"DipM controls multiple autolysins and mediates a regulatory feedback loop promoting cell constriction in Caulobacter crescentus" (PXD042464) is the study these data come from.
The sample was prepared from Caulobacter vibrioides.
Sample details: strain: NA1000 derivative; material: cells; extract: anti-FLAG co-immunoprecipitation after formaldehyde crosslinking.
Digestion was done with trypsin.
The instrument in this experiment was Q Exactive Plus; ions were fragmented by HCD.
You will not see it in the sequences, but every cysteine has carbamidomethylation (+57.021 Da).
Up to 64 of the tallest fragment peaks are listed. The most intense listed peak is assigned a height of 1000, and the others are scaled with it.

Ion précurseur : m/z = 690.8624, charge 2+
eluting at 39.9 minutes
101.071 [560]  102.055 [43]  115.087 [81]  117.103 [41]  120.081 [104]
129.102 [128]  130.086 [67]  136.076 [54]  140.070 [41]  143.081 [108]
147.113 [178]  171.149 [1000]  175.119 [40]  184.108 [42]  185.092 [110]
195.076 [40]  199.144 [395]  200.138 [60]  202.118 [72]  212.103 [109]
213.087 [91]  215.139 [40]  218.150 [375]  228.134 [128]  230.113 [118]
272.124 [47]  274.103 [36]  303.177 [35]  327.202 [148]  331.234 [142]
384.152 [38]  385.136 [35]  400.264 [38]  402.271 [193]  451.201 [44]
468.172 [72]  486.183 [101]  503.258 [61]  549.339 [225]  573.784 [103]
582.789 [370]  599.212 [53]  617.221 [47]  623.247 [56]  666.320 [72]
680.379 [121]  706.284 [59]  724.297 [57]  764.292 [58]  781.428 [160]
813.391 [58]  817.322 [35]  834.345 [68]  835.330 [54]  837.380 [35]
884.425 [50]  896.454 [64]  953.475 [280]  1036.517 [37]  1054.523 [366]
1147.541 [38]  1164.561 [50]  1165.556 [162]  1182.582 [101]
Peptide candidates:
- VVQTGDTMFAIAK (confidence 0.99)
PTMs: none
Formula: C61H101N15O19S
Share of listed intensity explained: 74%
Bond coverage: 11 of 12
Protein: Cell division protein DipM (dipM, A0A0H3C9Q9)
Species: Caulobacter vibrioides
Measured neutral mass: 1379.710 Da
Specificity: one end was not made by the enzyme
Order not fixed by the main ion series: none
Assignments: 147.113 -> y1+ | 218.150 -> y2+ | 331.234 -> y3+ | 402.271 -> y4+ | 549.339 -> y5+ | 680.379 -> y6+ | 781.428 -> y7+ | 896.454 -> y8+ | 953.475 -> y9+ | 1054.523 -> y10+ | 1182.582 -> y11+ | 199.144 -> b2+ | 327.202 -> b3+ | 129.102 -> y1-H2O+ | 130.086 -> y1-NH3+ | 200.138 -> y2-H2O+ | 1036.517 -> y10-H2O+ | 1164.561 -> y11-H2O+ | 1165.556 -> y11-NH3+ | 582.789 -> y11-H2O++ | 171.149 -> a2+ | 202.118 -> internal QT-CO | 212.103 -> internal QT-H2O | 228.134 -> internal VQ | 230.113 -> internal QT | 274.103 -> internal TGD | 451.201 -> internal TMFA | 101.071 -> imm(Q) | 120.081 -> imm(F)